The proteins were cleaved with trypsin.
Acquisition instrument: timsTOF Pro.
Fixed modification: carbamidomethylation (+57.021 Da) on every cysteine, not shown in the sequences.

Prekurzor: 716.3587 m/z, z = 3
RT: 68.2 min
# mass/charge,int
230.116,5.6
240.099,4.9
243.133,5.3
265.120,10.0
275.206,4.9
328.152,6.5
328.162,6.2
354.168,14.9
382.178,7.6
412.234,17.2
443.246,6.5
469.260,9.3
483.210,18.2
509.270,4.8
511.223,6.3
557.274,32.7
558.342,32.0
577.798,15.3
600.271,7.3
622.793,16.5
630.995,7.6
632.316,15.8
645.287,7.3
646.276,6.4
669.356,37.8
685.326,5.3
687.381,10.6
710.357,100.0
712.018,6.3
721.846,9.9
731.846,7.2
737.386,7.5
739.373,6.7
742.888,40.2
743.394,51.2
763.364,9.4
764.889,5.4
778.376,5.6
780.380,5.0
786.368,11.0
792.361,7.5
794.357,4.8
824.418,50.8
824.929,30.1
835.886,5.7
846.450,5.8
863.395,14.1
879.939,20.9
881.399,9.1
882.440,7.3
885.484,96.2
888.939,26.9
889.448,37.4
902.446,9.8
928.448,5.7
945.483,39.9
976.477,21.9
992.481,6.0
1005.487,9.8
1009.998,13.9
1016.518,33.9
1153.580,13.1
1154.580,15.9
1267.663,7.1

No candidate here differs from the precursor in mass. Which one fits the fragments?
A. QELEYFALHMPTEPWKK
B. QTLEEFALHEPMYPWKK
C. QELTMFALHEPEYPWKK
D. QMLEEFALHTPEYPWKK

A, that is, QELEYFALHMPTEPWKK.

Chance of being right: 99%
Ions assigned: prec-H2O+++ 710.357, y7 885.484, y12++ isotope 743.394, y13++ 824.418, y12++ 742.888, y15++ 945.483, y11++ 669.356, y14++ isotope 889.448, y8 1016.518, b9-H2O++ 557.274, y4 558.342, y14++ 888.939, b8-H2O 976.477, y14-H2O++ 879.939, b4-NH3 483.210, int(PWK) 412.234, b10-H2O++ 622.793, y9 isotope 1154.580, b3-NH3 354.168, b7-H2O 863.395, y16++ 1009.998, y9 1153.580, b13-H2O++ 786.368, y5 687.381, b12-H2O++ 721.846, b7 881.399, int(YFA) 382.178, b6-H2O 792.361, b5-H2O 645.287, int(PTEPWK) 739.373, int(PTE) 328.152, y7++ 443.246, b5-NH3 646.276, b16-NH3++ 992.481, a2 230.116, int(EL) 243.133, b2-H2O 240.099, y2 275.206